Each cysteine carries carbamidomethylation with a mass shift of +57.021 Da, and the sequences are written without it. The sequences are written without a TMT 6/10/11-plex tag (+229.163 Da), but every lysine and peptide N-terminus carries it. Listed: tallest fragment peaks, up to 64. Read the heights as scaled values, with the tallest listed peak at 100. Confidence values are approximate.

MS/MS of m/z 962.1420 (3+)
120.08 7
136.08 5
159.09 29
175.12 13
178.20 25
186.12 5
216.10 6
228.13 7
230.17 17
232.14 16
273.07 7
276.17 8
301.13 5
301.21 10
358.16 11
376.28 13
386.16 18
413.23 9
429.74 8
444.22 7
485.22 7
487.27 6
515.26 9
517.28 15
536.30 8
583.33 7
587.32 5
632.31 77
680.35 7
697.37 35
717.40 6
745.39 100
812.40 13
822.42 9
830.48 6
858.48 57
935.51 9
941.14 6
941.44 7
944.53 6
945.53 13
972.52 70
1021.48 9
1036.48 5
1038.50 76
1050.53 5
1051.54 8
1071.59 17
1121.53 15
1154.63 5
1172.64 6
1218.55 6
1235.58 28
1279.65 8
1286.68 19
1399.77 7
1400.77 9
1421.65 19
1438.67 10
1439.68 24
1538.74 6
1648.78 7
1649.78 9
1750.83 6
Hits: {"ATDDLINVTGGLWNM[Oxidation]PEDNGLHTR": "confident"}
PTMs: oxidation on M15 | Molecular formula: C120[13C]4H195N34[15N]O42S | Calculated monoisotopic mass: 2883.4024 Da | Precursor mass error: +0.6 ppm | Matched intensity: 73% | Taxon: Mus musculus | Precursor neutral mass: 2883.404 Da | Order taken from the database: T2-D3, W13-M15, G20-L21
Labelled peaks:
745.39  b(5)
632.31  b(4)
1038.50  y(9)
972.52  b(7)
858.48  b(6)
697.37  y(6)
159.09  imm W
1235.58  y(11)-CH4SO
1286.68  b(11)
1421.65  y(12)-CH4SO
230.17  intact tag
1071.59  b(8)
1121.53  y(10)-CH4SO
517.28  b(3)
175.12  y(1)
812.40  y(7)
301.21  b(1)
1649.78  y(15)-CH4SO 13C
1400.77  b(12) 13C
1021.48  y(9)-NH3
413.23  y(3)
276.17  y(2)
1399.77  b(12)
583.33  y(5)
941.44  y(8)
680.35  y(6)-NH3
228.13  internal IN
1648.78  y(15)-CH4SO
1172.64  b(9)
216.10  internal TGG
717.40  a(5)
944.53  a(7)
830.48  a(6)
301.13  internal WN
1154.63  b(9)-H2O

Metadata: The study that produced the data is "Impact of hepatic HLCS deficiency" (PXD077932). The sample was sourced from Mus musculus. Sample conditions: run type: fraction series; material: liver; genotype: Hlcs floxed; time: 24 h fasted; tmt mix: eGFP-injected control and iCre-injected Hlcs liver knockout; fraction: 2. The proteins underwent trypsin digestion. Run on Orbitrap Fusion Lumos, fragmented with HCD.